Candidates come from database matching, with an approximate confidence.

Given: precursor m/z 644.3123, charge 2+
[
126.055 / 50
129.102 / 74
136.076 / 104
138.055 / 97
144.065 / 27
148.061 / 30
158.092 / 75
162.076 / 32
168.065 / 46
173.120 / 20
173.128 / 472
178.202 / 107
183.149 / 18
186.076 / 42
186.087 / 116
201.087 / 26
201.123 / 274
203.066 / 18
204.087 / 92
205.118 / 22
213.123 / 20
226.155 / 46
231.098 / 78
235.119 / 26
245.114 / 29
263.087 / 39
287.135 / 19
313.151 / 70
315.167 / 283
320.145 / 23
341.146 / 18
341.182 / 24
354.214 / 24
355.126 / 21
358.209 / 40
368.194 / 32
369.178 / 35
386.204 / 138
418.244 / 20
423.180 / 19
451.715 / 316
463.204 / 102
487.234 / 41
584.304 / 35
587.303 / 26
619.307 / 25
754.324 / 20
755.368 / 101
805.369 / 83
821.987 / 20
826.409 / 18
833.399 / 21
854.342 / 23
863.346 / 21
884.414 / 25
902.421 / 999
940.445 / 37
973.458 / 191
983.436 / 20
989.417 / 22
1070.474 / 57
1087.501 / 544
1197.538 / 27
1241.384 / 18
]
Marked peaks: 148.061 -> y1; 263.087 -> y2; 463.204 -> y4; 619.307 -> y5; 805.369 -> y7; 902.421 -> y8; 451.715 -> y8^2; 973.458 -> y9; 487.234 -> y9^2; 1087.501 -> y10; 201.123 -> b2; 315.167 -> b3; 386.204 -> b4; 884.414 -> y8-18; 1070.474 -> y10-17; 368.194 -> b4-18; 369.178 -> b4-17; 173.128 -> a2; 358.209 -> a4; 158.092 -> internal NA-28; 186.087 -> internal NA; 203.066 -> internal SD
Peptide call: TVNAPGERISDE (confidence 0.99)
Mods: none; Calculated mass: 1286.6103 Da; Mass error: -0.2 ppm; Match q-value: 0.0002; Protein: Uncharacterized protein (LOC112285801, A9SSU4); Protein's organism: Physcomitrium patens; Precursor neutral mass: 1286.610 Da

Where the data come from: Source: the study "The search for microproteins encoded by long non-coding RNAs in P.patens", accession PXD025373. Sample source (organism): Physcomitrium patens. Experimental condition: material: gametophore; extract: endogenous peptides. The peptides went into the measurement without being digested by a protease. The measurements used Q Exactive HF as the mass spectrometer and HCD for fragmentation.